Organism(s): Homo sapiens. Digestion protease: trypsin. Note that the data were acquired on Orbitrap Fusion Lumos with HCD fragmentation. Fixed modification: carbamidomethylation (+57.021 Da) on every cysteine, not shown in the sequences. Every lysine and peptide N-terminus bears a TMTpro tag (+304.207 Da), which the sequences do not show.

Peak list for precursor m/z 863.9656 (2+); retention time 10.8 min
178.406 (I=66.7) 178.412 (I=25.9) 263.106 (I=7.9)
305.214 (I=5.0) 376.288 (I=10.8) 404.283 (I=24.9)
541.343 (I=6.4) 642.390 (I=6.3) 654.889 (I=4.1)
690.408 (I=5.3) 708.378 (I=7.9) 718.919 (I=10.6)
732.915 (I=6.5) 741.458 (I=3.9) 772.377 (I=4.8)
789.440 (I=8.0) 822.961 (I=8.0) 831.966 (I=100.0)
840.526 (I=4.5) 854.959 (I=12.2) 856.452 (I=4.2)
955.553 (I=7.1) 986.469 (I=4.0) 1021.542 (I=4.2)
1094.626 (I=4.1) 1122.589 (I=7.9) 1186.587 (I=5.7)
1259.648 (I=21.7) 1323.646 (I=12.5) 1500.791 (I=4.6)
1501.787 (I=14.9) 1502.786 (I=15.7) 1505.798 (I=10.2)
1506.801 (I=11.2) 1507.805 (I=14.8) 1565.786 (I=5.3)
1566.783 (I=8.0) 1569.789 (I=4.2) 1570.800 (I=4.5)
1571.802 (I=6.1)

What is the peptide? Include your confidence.
1. VHTVVDRPQQP[+15.9949]M (prob. 85%)
2. VHTVVDRPQQPM[+15.9949] (prob. 15%)

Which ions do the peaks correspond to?
263.11	y2
772.38	y6
986.47	y8
1186.59	y10
1323.65	y11
404.28	b1
541.34	b2
642.39	b3
741.46	b4
840.53	b5
955.55	b6
732.92	b10²⁺
789.44	b11²⁺
1094.63	b7-NH3
376.29	a1
854.96	parent-H2O²⁺
305.21	whole tag

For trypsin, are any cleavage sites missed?
Count: 0.

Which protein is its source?
BAG family molecular chaperone regulator 3 (BAG3, O95817), residues 295 to 306.

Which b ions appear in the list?
b1, b2, b3, b4, b5, b6, b10 and b11.